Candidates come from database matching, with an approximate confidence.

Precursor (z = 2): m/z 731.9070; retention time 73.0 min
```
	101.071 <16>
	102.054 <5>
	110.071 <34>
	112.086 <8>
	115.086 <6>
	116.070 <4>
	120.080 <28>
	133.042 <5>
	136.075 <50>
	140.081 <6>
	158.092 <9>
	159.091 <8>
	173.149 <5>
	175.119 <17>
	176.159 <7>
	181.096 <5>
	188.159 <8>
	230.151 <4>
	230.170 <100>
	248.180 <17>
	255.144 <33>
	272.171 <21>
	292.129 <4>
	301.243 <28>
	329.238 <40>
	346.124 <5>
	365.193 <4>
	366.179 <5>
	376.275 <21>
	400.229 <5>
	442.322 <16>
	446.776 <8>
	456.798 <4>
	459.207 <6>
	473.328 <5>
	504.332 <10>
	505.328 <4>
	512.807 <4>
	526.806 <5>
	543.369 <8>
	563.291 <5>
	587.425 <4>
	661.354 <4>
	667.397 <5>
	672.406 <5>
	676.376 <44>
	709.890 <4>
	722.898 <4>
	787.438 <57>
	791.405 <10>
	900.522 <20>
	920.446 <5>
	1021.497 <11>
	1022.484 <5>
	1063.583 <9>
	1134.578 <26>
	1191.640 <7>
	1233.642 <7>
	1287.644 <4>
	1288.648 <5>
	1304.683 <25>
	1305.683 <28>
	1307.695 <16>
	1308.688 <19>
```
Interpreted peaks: 101.071 [immonium Q], 102.054 [immonium E], 112.086 [immonium R-NH3], 136.075 [immonium Y], 158.092 [y(1)-NH3], 175.119 [y(1)], 230.170 [whole tag], 255.144 [y(2)-NH3], 272.171 [y(2)], 292.129 [YQ internal], 301.243 [a(1)], 329.238 [b(1)], 346.124 [TED internal], 400.229 [y(3)], 442.322 [b(2)], 459.207 [LTED internal], 543.369 [b(3)], 563.291 [y(4)], 672.406 [b(4)], 676.376 [y(5)], 722.898 [p-H2O²⁺], 787.438 [b(5)], 791.405 [y(6)], 900.522 [b(6)], 920.446 [y(7)], 1021.497 [y(8)], 1063.583 [b(7)], 1134.578 [y(9)], 1191.640 [b(8)]
First choice: (tmt)-VLTEDIYQPR [99%]
Modifications: a TMT 6/10/11-plex tag on the N-terminus; Chemical formula: C63[13C]4H108N15[15N]O20; Calculated mass: 1461.8030 Da; Precursor mass error: -2.5 ppm; Neutral mass: 1461.799 Da

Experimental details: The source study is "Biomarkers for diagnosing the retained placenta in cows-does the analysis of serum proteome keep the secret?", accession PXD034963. Derived from Bos taurus. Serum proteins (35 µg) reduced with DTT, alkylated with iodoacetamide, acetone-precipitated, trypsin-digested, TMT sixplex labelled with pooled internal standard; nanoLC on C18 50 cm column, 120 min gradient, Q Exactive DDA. Recorded for this sample: material: serum; time: 12-24 h after calving; mixed groups: retained placenta and physiologic puerperium samples plus pooled internal standard. The peptides result from digestion with trypsin. Acquired on Q Exactive.